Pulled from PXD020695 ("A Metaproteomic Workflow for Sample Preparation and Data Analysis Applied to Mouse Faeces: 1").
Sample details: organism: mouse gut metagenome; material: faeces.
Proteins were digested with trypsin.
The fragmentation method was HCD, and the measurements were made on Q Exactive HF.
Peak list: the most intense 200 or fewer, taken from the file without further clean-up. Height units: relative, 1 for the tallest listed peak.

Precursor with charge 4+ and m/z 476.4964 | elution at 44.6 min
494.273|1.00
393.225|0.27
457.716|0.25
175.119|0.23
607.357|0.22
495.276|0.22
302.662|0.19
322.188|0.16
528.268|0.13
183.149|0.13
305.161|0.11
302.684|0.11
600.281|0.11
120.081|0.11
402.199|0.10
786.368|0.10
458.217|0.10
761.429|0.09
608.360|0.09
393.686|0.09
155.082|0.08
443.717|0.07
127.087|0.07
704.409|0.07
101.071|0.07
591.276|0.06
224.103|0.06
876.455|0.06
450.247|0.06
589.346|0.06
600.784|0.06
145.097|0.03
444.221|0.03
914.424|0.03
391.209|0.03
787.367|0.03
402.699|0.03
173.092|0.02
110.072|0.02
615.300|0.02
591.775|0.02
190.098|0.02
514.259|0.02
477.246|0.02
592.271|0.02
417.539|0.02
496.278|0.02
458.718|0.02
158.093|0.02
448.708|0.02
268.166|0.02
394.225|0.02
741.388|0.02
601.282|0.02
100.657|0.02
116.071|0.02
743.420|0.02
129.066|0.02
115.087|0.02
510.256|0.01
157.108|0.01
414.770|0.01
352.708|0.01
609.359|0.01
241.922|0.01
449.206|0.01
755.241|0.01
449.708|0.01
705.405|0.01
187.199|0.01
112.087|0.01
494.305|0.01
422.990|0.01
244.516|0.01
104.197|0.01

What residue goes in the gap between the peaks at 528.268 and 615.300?
Difference 87.032, in line with serine (S) (residue mass 87.032).

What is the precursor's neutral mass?
The value is 1901.956 Da, the product of (m/z − 1.00728) and 4.

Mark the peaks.
y1 +R at 175.12, y2 +F at 322.19, y3 +A at 393.23, y4 +T at 494.27, y5 +I at 607.36, y6 +P at 704.41, y6++ at 352.71, y7 +G at 761.43, y8 +D at 876.46, b3 +RFS at 391.21, b4 +H at 528.27, b5 +S at 615.30, b7 +GN at 786.37, b7++ at 393.69, b8 +Q at 914.42, b8++ at 457.72, b9++ +L at 514.26, b11++ +DG at 600.28, y1-H2O at 157.11, y1-NH3 at 158.09, y2-NH3 at 305.16, y5-H2O at 589.35, y7-H2O at 743.42, b4-H2O at 510.26, b8-H2O++ at 448.71, b11-H2O++ at 591.28, int. GP-CO at 127.09, int. TA-CO at 145.10, int. GP at 155.08, int. TA at 173.09, int. GPI at 268.17, immonium Q at 101.07, immonium H at 110.07, immonium R-NH3 at 112.09, immonium F at 120.08, y3 13C at 394.23, b8-H2O++ 13C at 449.21, b8-H2O++ 13C2 at 449.71, b8++ 13C at 458.22, b8++ 13C2 at 458.72, y4 13C at 495.28, y4 13C2 at 496.28, b11-H2O++ 13C at 591.78, b11++ 13C at 600.78, b11++ 13C2 at 601.28, y5 13C at 608.36, y5 13C2 at 609.36, b7 13C at 787.37

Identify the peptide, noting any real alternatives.
RFSHSGNQLDGPITAFR (99%)

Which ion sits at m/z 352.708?
The m/z 352.708 peak is y6++, meaning the last 6 residues (PITAFR), charge 2+.